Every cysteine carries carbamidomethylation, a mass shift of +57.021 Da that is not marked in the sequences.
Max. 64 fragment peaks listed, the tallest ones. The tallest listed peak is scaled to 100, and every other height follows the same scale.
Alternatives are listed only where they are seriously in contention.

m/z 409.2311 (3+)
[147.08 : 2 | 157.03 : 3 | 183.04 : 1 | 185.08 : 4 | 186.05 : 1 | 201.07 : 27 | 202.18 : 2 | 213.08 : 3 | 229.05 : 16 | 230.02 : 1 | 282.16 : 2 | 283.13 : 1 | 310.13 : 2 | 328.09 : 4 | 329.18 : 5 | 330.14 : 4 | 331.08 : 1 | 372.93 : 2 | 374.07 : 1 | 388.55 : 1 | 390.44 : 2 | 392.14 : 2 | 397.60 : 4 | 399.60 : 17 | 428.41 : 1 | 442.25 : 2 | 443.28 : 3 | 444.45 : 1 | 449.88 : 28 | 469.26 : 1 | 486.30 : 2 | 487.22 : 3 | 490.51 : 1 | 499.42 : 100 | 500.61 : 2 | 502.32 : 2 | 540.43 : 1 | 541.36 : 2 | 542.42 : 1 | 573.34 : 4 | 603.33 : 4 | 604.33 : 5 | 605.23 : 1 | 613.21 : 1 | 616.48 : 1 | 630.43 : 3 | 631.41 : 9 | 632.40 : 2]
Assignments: y8^2 449.88, y9^2 499.42, b2 229.05, b3 328.09, b4 443.28, b3-18 310.13, a2 201.07
Best hit: DLVDNTPKPVK
Confidence in the match: almost certain
Calculated mass: 1224.6714 Da
Intensity explained: 62%
Backbone bonds with an ion: 3 of 10
Protein match: Large ribosomal subunit protein bL12 (rplL, A0A7W0C046)
Residues: 87-97
Protein's organism: Thermaerobacillus caldiproteolyticus
Precursor neutral mass: 1224.671 Da
Residues the ladder does not order: D1-L2, N5-K11

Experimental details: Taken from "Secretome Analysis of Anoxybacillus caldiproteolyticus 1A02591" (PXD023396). The sample was obtained from Thermaerobacillus caldiproteolyticus. Experimental condition: strain: 1A02591; material: culture supernatant (secretome); medium: casein medium (0.3% casein, 0.2% yeast extract, artificial seawater, pH 7.5); time: 12 h growth at 55°C; extract: TCA/acetone precipitated proteins, trypsin digest; genome: JAEILW000000000. Protein digestion was performed with trypsin. Acquisition details: instrument LTQ Orbitrap Elite, fragmentation CID. Fragments were measured at unit resolution, so match them within 0.5 m/z.